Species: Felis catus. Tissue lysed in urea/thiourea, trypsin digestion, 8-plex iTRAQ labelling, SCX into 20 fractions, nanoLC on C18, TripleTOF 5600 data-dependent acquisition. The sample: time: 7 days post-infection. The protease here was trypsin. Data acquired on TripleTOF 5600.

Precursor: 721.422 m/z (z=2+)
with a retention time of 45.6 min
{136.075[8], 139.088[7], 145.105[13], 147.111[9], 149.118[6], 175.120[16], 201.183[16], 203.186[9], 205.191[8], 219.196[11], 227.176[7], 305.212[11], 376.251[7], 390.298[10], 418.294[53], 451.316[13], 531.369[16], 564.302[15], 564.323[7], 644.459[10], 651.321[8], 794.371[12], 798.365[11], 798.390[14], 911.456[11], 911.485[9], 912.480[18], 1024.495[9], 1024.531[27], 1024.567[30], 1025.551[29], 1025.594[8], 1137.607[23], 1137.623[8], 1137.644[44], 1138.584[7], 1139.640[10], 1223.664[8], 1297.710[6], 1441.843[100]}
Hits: {"(+304.21)-IILFSNQFR": "99%"}
Modified residues: an iTRAQ 8-plex tag on the N-terminus
Elemental formula: C61[13C]7H108N17[15N]O16
Monoisotopic mass: 1440.8396 Da
Explained intensity: 41%
Bond coverage: 5 of 8
Protein: Calcium binding protein 39 like (CAB39L, A0ABI7Z1V4)
Peak identities:
175.120 y_1
651.321 y_5
798.390 y_6
911.485 y_7
1024.567 y_8
418.294 b_1
644.459 b_3
390.298 a_1
1441.843 precursor
305.212 intact tag